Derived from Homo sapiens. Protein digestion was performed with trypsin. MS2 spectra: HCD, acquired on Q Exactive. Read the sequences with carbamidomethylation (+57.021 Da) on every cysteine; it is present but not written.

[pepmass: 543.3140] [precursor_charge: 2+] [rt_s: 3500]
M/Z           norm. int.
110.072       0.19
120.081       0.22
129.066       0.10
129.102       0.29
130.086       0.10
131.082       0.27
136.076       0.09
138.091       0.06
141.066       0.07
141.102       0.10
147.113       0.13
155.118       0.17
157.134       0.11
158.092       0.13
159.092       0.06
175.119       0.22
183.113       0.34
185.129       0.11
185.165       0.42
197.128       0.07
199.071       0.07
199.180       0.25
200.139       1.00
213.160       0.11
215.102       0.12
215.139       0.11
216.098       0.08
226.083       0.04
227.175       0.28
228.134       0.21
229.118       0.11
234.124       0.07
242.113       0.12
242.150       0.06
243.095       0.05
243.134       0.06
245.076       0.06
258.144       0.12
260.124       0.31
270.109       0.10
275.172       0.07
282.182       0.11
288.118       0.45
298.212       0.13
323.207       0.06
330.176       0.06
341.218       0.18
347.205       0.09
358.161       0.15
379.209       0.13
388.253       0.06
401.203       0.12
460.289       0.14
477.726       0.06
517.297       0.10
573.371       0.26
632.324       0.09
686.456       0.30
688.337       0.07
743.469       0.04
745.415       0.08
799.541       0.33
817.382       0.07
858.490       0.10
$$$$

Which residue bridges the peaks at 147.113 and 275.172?
The difference is 128.059, which corresponds to glutamine (Q), residue mass 128.059.

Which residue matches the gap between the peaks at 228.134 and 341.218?
For a gap of 113.084, the match is leucine or isoleucine (L/I), with residue mass 113.084.

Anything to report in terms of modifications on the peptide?
Modifications to report: none.

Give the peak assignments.
200.14 → a2
129.10 → y1-H2O
228.13 → b2
341.22 → b3
358.16 → internal LDE
147.11 → y1
258.14 → y2-NH3
858.49 → y7
130.09 → y1-NH3
517.30 → y4
632.32 → y5
745.42 → y6
275.17 → y2
388.25 → y3
323.21 → b3-H2O

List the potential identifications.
{"NLLLDELQK": "high, 99%"}

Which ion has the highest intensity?
The ion at m/z 200.139 is a2, corresponding to the first 2 residues (NL), charge 1+, minus CO.

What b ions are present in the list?
b2 and b3.

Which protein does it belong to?
tRNA (cytosine(72)-C(5))-methyltransferase NSUN6 (NSUN6, Q8TEA1), residues 69 to 77.

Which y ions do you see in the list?
y1, y2, y3, y4, y5, y6 and y7.